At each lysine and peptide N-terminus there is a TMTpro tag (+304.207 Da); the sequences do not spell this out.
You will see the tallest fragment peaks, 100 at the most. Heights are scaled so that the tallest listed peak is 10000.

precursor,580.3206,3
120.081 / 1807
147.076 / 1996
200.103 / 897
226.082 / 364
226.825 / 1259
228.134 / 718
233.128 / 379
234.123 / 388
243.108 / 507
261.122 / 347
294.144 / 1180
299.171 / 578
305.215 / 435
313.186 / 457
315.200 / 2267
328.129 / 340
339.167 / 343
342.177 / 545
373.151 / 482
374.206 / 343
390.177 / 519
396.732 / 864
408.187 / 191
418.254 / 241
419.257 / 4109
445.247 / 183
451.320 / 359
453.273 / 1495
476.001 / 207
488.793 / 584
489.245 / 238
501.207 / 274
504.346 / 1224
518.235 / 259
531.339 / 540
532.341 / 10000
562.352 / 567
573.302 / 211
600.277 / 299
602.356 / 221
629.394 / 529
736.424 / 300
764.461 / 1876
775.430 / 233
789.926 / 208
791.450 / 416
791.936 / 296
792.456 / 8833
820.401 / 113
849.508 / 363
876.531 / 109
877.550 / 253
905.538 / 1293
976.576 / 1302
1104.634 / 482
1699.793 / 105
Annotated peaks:
ion	m/z
y1	147.076
y2	294.144
y3	408.187
b1	419.257
b2	532.341
b3	629.394
b4	792.456
b5	905.538
b6	976.576
b7	1104.634
y3-H2O	390.177
y4-H2O	518.235
b4-NH3	775.430
a2	504.346
a4	764.461
a5	877.550
int. AQ	200.103
int. QV	228.134
int. PY-CO	233.128
int. QN	243.108
int. PY	261.122
int. AQV	299.171
int. IAQ	313.186
int. VQN	342.177
int. LPY	374.206
int. PYIA	445.247
int. VQNF	489.245
int. PYIAQ	573.302
immonium F	120.081
cleaved tag	305.215
Leading candidate: NLPYIAQVQNFQ - 99%
Chemical formula: C74[13C]7H124N18[15N]2O22
Mass error: +1.4 ppm
Bonds covered: 10 of 11
Species: Bdellovibrio bacteriovorus
Precursor neutral mass: 1737.940 Da

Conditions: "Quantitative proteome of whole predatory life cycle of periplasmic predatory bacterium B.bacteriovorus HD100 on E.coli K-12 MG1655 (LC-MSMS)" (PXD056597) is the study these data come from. The sample analysed here came from Bdellovibrio bacteriovorus HD100. Conditions of this sample: strain: HD100 and K-12 MG1655; material: cell pellet; genotype: wild type; medium: Ca/HEPES buffer. Peptides were generated by digestion with trypsin. These spectra were measured on Orbitrap Fusion Lumos.